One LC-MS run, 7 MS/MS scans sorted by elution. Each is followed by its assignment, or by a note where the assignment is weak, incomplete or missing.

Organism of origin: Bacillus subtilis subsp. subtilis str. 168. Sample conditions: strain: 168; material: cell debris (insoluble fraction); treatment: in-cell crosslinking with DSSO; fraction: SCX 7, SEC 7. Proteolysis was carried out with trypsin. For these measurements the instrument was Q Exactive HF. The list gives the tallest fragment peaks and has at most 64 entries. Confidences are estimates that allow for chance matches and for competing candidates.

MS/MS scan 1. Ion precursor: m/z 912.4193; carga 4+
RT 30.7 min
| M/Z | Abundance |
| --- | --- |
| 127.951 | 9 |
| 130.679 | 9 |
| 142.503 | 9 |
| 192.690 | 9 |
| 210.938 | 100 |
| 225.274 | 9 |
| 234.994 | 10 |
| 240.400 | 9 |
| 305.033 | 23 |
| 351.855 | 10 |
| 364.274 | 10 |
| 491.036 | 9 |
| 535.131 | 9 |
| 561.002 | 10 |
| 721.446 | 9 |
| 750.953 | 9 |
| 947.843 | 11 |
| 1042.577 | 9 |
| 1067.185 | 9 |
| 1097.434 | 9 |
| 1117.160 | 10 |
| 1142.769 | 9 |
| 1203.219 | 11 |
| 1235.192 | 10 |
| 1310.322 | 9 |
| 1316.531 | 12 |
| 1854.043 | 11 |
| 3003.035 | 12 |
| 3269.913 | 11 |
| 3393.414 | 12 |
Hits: unknown

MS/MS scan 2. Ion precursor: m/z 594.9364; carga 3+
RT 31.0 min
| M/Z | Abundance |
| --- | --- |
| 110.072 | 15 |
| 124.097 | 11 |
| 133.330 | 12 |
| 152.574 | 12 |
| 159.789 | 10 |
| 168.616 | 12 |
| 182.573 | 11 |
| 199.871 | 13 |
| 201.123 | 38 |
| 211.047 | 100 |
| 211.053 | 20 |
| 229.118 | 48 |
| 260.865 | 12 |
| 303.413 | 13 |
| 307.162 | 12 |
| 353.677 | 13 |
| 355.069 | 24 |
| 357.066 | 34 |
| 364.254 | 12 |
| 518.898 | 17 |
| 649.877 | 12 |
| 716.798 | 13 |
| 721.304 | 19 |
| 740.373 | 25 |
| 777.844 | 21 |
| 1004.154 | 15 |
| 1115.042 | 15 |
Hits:
1. VEIC[+71.0371]SEC[+71.0371]HPFYTGR (about even)
Matched peaks: 110.072 -> Imm-H | 201.123 -> a2 | 229.118 -> b2 | 518.898 -> y12+++ | 716.798 -> b11-H2O++ | 721.304 -> y11++ | 740.373 -> y6 | 777.844 -> y12++

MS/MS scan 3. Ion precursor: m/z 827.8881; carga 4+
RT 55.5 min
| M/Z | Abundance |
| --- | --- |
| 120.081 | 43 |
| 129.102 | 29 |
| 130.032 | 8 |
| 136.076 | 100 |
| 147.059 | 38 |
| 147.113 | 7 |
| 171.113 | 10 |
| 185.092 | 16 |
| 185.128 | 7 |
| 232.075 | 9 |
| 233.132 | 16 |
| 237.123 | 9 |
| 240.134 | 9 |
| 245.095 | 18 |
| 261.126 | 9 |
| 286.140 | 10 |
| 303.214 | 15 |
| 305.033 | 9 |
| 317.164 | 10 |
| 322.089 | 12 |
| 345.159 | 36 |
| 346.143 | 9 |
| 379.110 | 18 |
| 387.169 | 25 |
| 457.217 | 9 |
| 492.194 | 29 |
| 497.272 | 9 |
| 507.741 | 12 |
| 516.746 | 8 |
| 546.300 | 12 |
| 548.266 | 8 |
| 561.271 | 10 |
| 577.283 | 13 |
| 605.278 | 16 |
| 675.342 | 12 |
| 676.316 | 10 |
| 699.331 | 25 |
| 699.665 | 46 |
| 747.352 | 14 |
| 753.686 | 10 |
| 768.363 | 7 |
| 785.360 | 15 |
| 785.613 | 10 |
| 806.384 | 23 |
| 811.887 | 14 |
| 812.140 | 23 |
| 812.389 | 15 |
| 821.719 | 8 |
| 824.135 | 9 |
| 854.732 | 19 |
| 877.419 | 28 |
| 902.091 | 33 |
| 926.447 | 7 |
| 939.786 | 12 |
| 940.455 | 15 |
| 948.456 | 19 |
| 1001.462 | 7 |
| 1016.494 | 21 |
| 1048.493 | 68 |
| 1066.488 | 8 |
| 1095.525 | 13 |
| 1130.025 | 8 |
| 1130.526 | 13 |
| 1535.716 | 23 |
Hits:
1. IGC[+71.0371]M[+15.9949]IAATTTYPM[+15.9949]TSKPEDVFAAMENERK (highly likely)
Matched peaks: 120.081 -> Imm-F | 129.102 -> y1-H2O | 136.076 -> Imm-Y | 147.113 -> y1 | 171.113 -> b2 | 185.128 -> internal-IA | 232.075 -> internal-GC[+71.0371] | 233.132 -> internal-M[+15.9949]I-CO | 245.095 -> internal-PM[+15.9949] | 261.126 -> internal-M[+15.9949]I | 303.214 -> y2 | 317.164 -> a3 | 322.089 -> internal-C[+71.0371]M[+15.9949] | 345.159 -> b3 | 346.143 -> internal-PM[+15.9949]T | 379.110 -> internal-GC[+71.0371]M[+15.9949] | 492.194 -> b4 | 546.300 -> y4 | 548.266 -> y9++ | 561.271 -> internal-PM[+15.9949]TSK | 577.283 -> a5 | 605.278 -> b5 | 675.342 -> y5 | 676.316 -> b6 | 699.331 -> y18+++ | 699.665 -> y18+++ M+1 | 747.352 -> b7 | 753.686 -> y19+++ | 768.363 -> y13++ | 785.360 -> y27++++ | 785.613 -> y27++++ M+1 | 806.384 -> y6 | 811.887 -> p-CH4SO++++ | 812.140 -> p-CH4SO++++ M+1 | 812.389 -> p-CH4SO++++ M+2 | 854.732 -> y22+++ | 877.419 -> y7 | 902.091 -> y24+++ | 926.447 -> y16++ | 939.786 -> y25+++ | 948.456 -> y8 | 1016.494 -> y18-CH4SO++ | 1048.493 -> y18++ | 1095.525 -> y9 | 1130.025 -> y19++ | 1130.526 -> y19++ M+1 | 1535.716 -> y13

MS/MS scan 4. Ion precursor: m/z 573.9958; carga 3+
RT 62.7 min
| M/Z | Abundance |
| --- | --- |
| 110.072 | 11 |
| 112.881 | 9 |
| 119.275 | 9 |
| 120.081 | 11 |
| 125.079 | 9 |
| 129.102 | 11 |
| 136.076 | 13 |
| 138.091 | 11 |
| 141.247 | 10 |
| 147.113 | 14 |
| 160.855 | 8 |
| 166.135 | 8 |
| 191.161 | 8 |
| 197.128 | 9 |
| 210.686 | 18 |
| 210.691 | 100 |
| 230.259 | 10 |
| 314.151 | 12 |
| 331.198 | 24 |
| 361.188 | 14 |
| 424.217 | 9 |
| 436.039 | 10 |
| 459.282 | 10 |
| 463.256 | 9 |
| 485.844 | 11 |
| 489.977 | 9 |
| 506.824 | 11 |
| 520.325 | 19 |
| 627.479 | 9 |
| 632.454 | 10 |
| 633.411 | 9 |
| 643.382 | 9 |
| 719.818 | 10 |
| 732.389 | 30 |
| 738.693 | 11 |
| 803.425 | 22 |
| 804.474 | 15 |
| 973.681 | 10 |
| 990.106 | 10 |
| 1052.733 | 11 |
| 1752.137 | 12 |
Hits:
1. HLGLVLGNLASSLNPSK (highly likely)
Matched peaks: 110.072 -> Imm-H | 129.102 -> y1-H2O | 147.113 -> y1 | 331.198 -> y3 | 459.282 -> b9++ | 520.325 -> b5 | 633.411 -> b6 | 732.389 -> y7 | 803.425 -> y8 | 804.474 -> b8

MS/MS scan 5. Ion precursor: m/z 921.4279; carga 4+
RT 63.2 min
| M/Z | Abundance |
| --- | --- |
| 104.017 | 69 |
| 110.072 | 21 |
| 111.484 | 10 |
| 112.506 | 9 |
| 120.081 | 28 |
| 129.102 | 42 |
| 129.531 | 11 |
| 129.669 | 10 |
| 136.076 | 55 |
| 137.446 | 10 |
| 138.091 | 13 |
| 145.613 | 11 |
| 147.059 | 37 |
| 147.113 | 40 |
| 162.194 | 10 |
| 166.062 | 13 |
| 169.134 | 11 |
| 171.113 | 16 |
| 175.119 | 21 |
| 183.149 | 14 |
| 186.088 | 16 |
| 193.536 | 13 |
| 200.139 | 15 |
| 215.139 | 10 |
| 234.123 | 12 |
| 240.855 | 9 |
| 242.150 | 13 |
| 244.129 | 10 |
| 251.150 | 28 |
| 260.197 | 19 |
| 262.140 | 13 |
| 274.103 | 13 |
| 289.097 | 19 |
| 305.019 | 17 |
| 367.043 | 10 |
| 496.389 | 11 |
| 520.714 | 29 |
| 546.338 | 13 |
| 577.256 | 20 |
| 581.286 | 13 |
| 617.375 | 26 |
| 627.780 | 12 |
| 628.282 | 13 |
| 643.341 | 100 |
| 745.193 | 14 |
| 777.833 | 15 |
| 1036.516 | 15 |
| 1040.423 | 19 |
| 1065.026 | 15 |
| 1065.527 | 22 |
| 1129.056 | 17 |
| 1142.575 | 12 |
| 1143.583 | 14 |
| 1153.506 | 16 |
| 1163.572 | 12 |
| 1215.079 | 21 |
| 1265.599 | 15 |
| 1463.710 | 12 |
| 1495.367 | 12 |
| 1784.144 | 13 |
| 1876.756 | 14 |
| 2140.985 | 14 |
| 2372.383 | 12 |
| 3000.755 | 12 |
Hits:
1. C[+71.0371]GGVQHTGDNLTGDGAGDDEQIMIDLDKVPANIDK (highly likely)
Matched peaks: 110.072 -> Imm-H | 129.102 -> y1-H2O | 147.059 -> a1 | 147.113 -> y1 | 186.088 -> internal-GAG | 244.129 -> y2-H2O | 262.140 -> y2 | 274.103 -> internal-TGD | 289.097 -> b3 | 520.714 -> b10++ | 577.256 -> b11++ | 627.780 -> b12++ | 628.282 -> b12++ M+1 | 777.833 -> b16++ | 1036.516 -> y18++ | 1040.423 -> b10 | 1065.026 -> y19++ | 1065.527 -> y19++ M+1 | 1129.056 -> y21++ | 1153.506 -> b11 | 1215.079 -> y23++ | 1265.599 -> y24++

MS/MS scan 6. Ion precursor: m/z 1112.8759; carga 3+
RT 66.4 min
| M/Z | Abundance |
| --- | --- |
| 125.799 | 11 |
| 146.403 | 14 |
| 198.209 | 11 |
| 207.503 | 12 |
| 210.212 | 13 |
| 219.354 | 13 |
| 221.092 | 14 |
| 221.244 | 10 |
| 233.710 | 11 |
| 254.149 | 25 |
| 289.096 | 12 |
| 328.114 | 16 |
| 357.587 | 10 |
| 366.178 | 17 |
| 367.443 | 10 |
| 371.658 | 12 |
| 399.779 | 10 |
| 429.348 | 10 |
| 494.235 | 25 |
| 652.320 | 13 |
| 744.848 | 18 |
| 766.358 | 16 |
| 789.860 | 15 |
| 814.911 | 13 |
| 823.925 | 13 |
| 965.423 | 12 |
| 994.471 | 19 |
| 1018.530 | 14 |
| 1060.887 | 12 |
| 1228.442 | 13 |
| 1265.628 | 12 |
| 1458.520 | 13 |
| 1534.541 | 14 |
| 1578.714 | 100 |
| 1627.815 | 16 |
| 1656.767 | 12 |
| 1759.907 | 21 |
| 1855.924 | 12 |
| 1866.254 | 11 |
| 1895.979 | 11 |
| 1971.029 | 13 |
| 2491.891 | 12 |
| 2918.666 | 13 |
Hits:
1. HDIQPVNTINNGAIASIPDDSAVEVNC[+71.0371]VMTK (highly likely)
Matched peaks: 328.114 -> internal-PDD | 366.178 -> b3 | 494.235 -> b4 | 652.320 -> y5 | 766.358 -> y6 | 789.860 -> y14++ | 814.911 -> b16-NH3++ | 994.471 -> y8 | 1018.530 -> b9 | 1578.714 -> y14 | 1627.815 -> b16-H2O

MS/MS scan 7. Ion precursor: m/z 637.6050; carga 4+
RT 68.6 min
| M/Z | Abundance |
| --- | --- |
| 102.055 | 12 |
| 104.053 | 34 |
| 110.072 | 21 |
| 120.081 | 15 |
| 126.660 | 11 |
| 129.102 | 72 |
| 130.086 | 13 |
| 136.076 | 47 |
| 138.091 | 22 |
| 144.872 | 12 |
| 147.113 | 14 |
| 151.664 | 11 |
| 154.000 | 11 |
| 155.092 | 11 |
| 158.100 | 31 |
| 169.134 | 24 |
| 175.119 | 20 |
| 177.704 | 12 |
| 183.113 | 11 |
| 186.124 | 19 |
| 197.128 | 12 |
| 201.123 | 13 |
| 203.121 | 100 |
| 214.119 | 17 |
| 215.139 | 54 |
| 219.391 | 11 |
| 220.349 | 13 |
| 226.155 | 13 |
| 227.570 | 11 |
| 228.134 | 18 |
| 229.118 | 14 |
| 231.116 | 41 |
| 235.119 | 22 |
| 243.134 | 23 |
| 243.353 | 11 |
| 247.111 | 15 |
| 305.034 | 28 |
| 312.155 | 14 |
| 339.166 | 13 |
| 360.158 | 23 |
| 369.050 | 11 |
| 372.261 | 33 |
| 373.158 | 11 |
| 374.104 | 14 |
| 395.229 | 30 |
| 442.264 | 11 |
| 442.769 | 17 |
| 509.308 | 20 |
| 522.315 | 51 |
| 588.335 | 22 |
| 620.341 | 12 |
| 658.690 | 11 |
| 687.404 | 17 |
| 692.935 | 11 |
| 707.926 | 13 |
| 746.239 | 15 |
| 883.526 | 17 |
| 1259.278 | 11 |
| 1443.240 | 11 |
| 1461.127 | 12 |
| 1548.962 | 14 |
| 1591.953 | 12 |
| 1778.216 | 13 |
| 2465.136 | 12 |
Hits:
1. MVELNVYNGIPHLLAPVVTDPKK (highly likely)
Matched peaks: 102.055 -> Imm-E | 104.053 -> Imm-M | 110.072 -> Imm-H | 129.102 -> y1-H2O | 130.086 -> y1-NH3 | 136.076 -> Imm-Y | 147.113 -> y1 | 203.121 -> a2 | 231.116 -> b2 | 360.158 -> b3 | 372.261 -> y3 | 442.264 -> y8++ | 588.335 -> y5 | 687.404 -> y6 | 707.926 -> y13++ | 883.526 -> y8